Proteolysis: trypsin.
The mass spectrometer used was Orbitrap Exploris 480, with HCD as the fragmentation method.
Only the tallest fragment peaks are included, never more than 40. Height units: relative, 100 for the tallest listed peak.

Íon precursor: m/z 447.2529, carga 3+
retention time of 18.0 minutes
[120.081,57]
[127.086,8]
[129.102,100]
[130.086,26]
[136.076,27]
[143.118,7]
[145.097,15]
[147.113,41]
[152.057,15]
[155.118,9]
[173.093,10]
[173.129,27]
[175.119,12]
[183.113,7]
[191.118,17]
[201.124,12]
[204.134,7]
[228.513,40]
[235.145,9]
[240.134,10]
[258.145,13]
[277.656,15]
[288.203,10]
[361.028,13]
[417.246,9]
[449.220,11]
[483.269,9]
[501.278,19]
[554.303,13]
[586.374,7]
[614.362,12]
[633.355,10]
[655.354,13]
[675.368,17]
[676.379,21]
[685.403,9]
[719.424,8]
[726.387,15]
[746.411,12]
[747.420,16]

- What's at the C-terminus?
  Arginine [R].

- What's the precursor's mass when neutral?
  1338.737 Da, the result of (m/z minus 1.00728) times 3.

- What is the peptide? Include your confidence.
  1. RTAATLATHELR | 0.99

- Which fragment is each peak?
  175.12 y1+
288.20 y2+
417.25 y3+
554.30 y4+
277.66 y4++
655.35 y5+
726.39 y6+
501.28 b5+
614.36 b6+
685.40 b7+
483.27 b5-H2O+

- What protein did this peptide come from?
  Leucine-rich repeat-containing protein 47 (LRRC47, Q8N1G4), residues 370 to 381.